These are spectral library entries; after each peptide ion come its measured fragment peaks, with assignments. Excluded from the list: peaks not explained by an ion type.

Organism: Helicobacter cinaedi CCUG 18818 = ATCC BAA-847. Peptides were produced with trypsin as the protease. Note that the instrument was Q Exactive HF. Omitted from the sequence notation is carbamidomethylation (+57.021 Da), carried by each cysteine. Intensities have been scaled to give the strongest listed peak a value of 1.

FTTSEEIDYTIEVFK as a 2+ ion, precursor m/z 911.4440
1573.76	0.182 y13
1472.72	0.192 y12
1256.64	0.421 y10
1127.60	0.491 y9
1014.51	0.873 y8
899.49	0.483 y7
736.43	0.393 y6
635.38	0.334 y5
522.29	0.522 y4
459.21	0.162 int. SEEI
447.17	0.256 int. TSEE
419.19	0.185 b4-18
393.25	0.395 y3
346.12	0.474 int. SEE
344.18	0.186 int. TIE
332.16	0.479 b3-18
328.11	0.257 int. SEE-18
294.18	0.660 y2
276.17	0.174 y2-18
249.12	0.493 b2
243.13	0.158 int. EI
231.11	0.850 b2-18
221.13	0.727 a2
217.08	0.274 int. SE
215.14	0.224 int. TI
189.09	0.214 int. TS
171.08	0.273 int. TS-18
147.11	0.291 y1
129.10	0.323 y1-18
120.08	1.000 imm F
Certainty: secure

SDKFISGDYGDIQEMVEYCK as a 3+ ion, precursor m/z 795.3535
1185.50	0.878 b11
1086.46	0.367 y8
1069.43	0.505 y8-17
958.40	0.680 y7
850.39	0.482 b8
829.36	0.635 y6
698.32	0.689 y5
678.34	0.170 b6
599.25	0.879 y4
591.31	0.508 b5
581.24	0.260 y4-18
534.72	0.276 y8-18^2
478.23	0.490 b4
470.21	0.807 y3
460.22	0.279 b4-18
360.16	0.142 int. EMV
336.12	0.312 int. GDY
331.16	0.199 b3
324.10	0.233 int. YC
313.15	0.178 b3-18
307.14	1.000 y2
290.12	0.126 y2-17
289.13	0.144 y2-18
260.09	0.219 int. SGD
258.11	0.233 int. QE
242.15	0.151 int. IQ
230.11	0.177 int. QE-28
229.12	0.187 int. DI
201.12	0.230 int. IS
147.11	0.348 y1
136.08	0.979 imm Y
130.09	0.201 y1-17
129.10	0.839 y1-18
120.08	0.301 imm F
101.07	0.165 imm Q
Certainty: secure

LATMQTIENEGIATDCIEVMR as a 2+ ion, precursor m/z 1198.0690
1850.87	0.186 y16
1749.82	0.207 y15
1636.73	0.571 y14
1619.72	0.149 y14-18+i
1618.72	0.122 y14-18
1507.69	0.442 y13
1490.66	0.069 y13-17
1393.65	0.255 y12
1376.63	0.042 y12-17
1264.60	0.839 y11
1207.58	0.163 y10
1094.50	1.000 y9
1023.46	0.417 y8
922.41	0.243 y7
807.38	0.539 y6
741.40	0.107 b7-18
646.32	0.121 b6
628.31	0.242 b6-18
545.28	0.072 b5
534.27	0.250 y4
527.26	0.078 b5-18
462.20	0.064 int. TMQT
432.19	0.075 int. ATMQ
417.22	0.061 b4
405.23	0.235 y3
399.21	0.110 b4-18
361.15	0.227 int. TMQ
343.14	0.146 int. TMQ-18
306.16	0.213 y2
286.18	0.385 b3
268.17	0.246 b3-18
260.11	0.155 int. MQ
233.10	0.102 int. TM
230.11	0.093 int. QT
215.14	0.046 int. TI
212.10	0.100 int. QT-18
205.10	0.105 int. TM-28
185.13	0.146 b2
175.12	0.210 y1
Certainty: secure

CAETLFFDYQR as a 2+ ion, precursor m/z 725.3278
1218.58	0.441 y9
1200.57	0.140 y9-18
1089.54	0.528 y8
988.49	0.461 y7
875.40	1.000 y6
858.38	0.038 y6-17
728.34	0.437 y5
711.31	0.039 y5-17
581.27	0.181 y4
557.24	0.037 b5-18
466.24	0.586 y3
462.17	0.085 b4
449.21	0.059 y3-17
444.16	0.211 b4-18
410.17	0.047 int. FFD
361.12	0.426 b3
303.18	0.057 y2
302.13	0.038 int. AET
292.13	0.045 int. YQ
286.15	0.061 y2-17
232.07	0.552 b2
215.14	0.048 int. TL
214.06	0.045 b2-18
204.08	0.718 a2
175.12	0.209 y1
136.08	0.087 imm Y
133.04	0.204 a1
120.08	0.112 imm F
102.06	0.040 imm E
Certainty: secure

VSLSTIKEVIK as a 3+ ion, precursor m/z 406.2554
917.57	1.000 y8
858.49	0.230 b8
830.54	0.201 y7
729.48	0.144 y6
616.40	0.271 y5
559.35	0.224 y10^2
515.83	0.169 y9^2
470.30	0.296 y4-18
459.29	0.375 y8^2
357.21	0.121 int. KEV
260.20	0.272 y2
187.11	0.121 b2
159.11	0.328 a2
147.11	0.694 y1
130.09	0.546 y1-17
129.10	0.850 y1-18
Certainty: secure